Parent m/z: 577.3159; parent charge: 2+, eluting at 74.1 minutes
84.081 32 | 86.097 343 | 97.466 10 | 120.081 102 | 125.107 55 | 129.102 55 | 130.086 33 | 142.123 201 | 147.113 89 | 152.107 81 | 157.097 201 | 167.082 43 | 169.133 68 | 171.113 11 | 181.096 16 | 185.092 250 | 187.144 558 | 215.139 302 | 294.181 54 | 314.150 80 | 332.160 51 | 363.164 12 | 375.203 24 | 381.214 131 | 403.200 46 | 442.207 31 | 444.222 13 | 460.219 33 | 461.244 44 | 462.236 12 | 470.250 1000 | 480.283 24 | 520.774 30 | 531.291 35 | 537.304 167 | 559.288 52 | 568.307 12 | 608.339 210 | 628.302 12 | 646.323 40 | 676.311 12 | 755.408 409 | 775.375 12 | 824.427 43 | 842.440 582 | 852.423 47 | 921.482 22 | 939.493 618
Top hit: LTPSFAGVSFK - 99%
Matched intensity: 90%; Bonds covered: 10 of 10; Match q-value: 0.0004; Neutral mass: 1152.617 Da; Residues whose order the peaks leave open: none
Explained peaks:
immonium K-NH3: 84.081
immonium L/I: 86.097
immonium F: 120.081
y1-H2O: 129.102
y1-NH3: 130.086
y1: 147.113
int. GV: 157.097
int. PS-H2O: 167.082
int. PS: 185.092
a2: 187.144
b2: 215.139
y2: 294.181
int. PSF-H2O: 314.150
int. PSF: 332.160
int. SFAG: 363.164
int. FAGV: 375.203
y3: 381.214
int. PSFA: 403.200
int. PSFAG: 460.219
y9-H2O²⁺: 461.244
y9²⁺: 470.250
y4: 480.283
y10²⁺: 520.774
y5: 537.304
int. PSFAGV: 559.288
parent-H2O²⁺: 568.307
y6: 608.339
y7: 755.408
y8-H2O: 824.427
y8: 842.440
y9-H2O: 921.482
y9: 939.493

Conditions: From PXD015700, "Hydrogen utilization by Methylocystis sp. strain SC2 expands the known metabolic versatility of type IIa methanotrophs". Source organism: Methylocystis hydrogenophila. Experimental condition: strain: SC2; material: cells. Proteins were subjected to digestion with trypsin. Source instrument: Q Exactive.